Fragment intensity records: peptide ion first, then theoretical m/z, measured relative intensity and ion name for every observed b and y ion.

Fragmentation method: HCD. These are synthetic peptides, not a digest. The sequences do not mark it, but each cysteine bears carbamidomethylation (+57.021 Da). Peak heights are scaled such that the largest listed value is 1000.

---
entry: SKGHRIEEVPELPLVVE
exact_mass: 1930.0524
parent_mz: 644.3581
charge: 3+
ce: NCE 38
mzs: [148.060, 216.134, 247.129, 346.197, 404.725, 469.246, 518.780, 556.334, 566.316, 567.307, 631.828, 688.370, 736.896, 793.438, 808.442, 842.973, 937.485, 1036.553, 1133.606, 1262.649, 1375.733]
intensities: [700, 40, 680, 20, 10, 80, 400, 20, 20, 200, 910, 1000, 270, 130, 40, 20, 160, 410, 30, 210, 200]
label: ["y1", "b2", "y2", "y3", "b7^2", "b8^2", "b9^2", "y5", "b5", "b10^2", "b11^2", "b12^2", "b13^2", "b14^2", "b7", "b15^2", "b8", "b9", "b10", "b11", "b12"]

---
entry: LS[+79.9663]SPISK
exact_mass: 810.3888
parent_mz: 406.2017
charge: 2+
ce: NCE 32
mzs: [147.113, 222.644, 234.145, 281.090, 347.229, 444.282, 531.314, 698.312]
intensities: [190, 210, 1000, 70, 100, 650, 260, 80]
label: ["y1", "y4^2", "y2", "b2", "y3", "y4", "y5", "y6"]

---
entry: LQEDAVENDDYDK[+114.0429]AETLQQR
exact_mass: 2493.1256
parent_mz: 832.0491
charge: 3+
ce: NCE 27
mzs: [175.119, 242.150, 303.178, 371.193, 431.236, 486.219, 544.320, 557.257, 601.810, 645.368, 656.325, 683.341, 740.855, 774.410, 785.368, 798.368, 845.448, 855.390, 919.911, 969.445, 1004.964, 1062.477, 1087.585, 1126.999, 1129.464, 1202.612, 1365.676, 1407.555, 1480.703, 1595.730, 1709.773, 1838.815]
intensities: [120, 880, 210, 180, 360, 130, 370, 120, 50, 560, 130, 80, 40, 550, 50, 100, 670, 260, 600, 370, 290, 440, 160, 1000, 50, 160, 90, 40, 70, 60, 60, 70]
label: ["y1", "b2", "y2", "b3", "y3", "b4", "y4", "b5", "y9^2", "y5", "b6", "y10^2", "y11^2", "y6", "b7", "y12^2", "y7", "y13^2", "y14^2", "y15^2", "y16^2", "y17^2", "y8", "y18^2", "b10", "y9", "y10", "b12", "y11", "y12", "y13", "y14"]

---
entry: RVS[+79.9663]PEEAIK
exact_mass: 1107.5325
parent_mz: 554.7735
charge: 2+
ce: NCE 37
mzs: [147.113, 256.177, 260.197, 331.234, 389.660, 423.175, 427.189, 460.277, 649.271, 686.372, 778.313, 849.350, 962.434]
intensities: [1000, 330, 280, 180, 30, 100, 120, 70, 270, 180, 740, 550, 70]
label: ["y1", "b2", "y2", "y3", "b6^2", "b3", "y7^2", "y4", "b5", "y6", "b6", "b7", "b8"]

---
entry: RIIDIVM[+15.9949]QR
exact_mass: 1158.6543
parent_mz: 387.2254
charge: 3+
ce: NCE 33
mzs: [175.119, 270.192, 275.144, 303.178, 383.277, 450.213, 498.303, 549.281, 611.388, 710.456]
intensities: [210, 80, 10, 80, 80, 260, 1000, 130, 200, 20]
label: ["y1", "b2", "y4^2", "y2", "b3", "y3", "b4", "y4", "b5", "b6"]

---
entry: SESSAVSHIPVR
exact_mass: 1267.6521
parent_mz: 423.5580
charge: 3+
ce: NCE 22
mzs: [175.119, 217.082, 304.114, 311.195, 354.711, 371.240, 404.245, 439.764, 483.280, 484.324, 526.796, 591.317, 621.383, 708.415, 807.484]
intensities: [10, 230, 20, 20, 40, 110, 40, 60, 100, 30, 1000, 50, 30, 70, 10]
label: ["y1", "b2", "b3", "y5^2", "y6^2", "y3", "y7^2", "y8^2", "y9^2", "y4", "y10^2", "y11^2", "y5", "y6", "y7"]